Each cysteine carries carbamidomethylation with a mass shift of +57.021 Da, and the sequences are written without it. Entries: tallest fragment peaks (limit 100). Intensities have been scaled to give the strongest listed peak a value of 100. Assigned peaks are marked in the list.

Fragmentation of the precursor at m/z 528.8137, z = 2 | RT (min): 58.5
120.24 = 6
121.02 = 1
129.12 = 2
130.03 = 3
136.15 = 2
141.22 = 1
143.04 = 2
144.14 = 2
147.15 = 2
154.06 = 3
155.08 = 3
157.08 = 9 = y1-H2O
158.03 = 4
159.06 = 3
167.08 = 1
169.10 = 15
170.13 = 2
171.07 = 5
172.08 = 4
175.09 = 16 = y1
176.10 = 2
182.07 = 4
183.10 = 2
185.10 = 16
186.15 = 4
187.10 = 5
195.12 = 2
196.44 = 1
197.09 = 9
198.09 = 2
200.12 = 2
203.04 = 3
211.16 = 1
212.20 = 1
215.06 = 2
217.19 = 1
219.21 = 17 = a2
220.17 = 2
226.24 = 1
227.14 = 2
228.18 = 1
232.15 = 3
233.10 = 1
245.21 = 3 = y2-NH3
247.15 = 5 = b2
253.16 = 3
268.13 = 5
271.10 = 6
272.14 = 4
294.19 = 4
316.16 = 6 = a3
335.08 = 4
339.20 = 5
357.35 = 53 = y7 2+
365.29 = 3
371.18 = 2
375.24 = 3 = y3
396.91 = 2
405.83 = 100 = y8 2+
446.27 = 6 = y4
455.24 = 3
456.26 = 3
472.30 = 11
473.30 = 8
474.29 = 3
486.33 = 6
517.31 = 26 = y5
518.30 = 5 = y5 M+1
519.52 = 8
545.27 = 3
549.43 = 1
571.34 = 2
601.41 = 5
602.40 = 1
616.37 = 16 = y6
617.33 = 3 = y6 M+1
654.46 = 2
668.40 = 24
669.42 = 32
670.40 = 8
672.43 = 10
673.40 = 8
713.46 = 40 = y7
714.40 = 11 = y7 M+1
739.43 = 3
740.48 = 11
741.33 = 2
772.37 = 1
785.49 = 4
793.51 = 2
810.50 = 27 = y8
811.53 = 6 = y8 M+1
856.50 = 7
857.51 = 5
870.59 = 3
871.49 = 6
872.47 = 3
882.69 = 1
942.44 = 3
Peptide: FVPPVAALSR
Posterior probability: 99%
Theoretical neutral mass: 1055.6128 Da
Error: +0.1 ppm
Matched intensity: 50%
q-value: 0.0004
Source protein: 3-phosphoshikimate 1-carboxyvinyltransferase (aroA, I7FZ07)
Residues: 117-126
Taxon: Mycolicibacterium smegmatis
Precursor neutral mass: 1055.613 Da
Stretches of unproven order: F1-V2, L8-S9

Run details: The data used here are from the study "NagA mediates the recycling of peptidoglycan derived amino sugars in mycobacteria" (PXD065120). Taxon: Mycolicibacterium smegmatis. Cells grown in 7H9 to OD600 0.8, lysed by lysozyme, bead-beating and sonication; proteins run briefly on SDS-PAGE, in-gel trypsin digestion; nanoLC on Orbitrap Fusion, HCD, label-free. The sample: material: whole cells; medium: Middlebrook 7H9; time: mid-exponential phase (OD600 0.8); genotype: nagA deletion mutant. The peptides result from digestion with trypsin. The instrument used was Orbitrap Fusion. Low-resolution MS/MS; allow 0.5 m/z on fragment masses.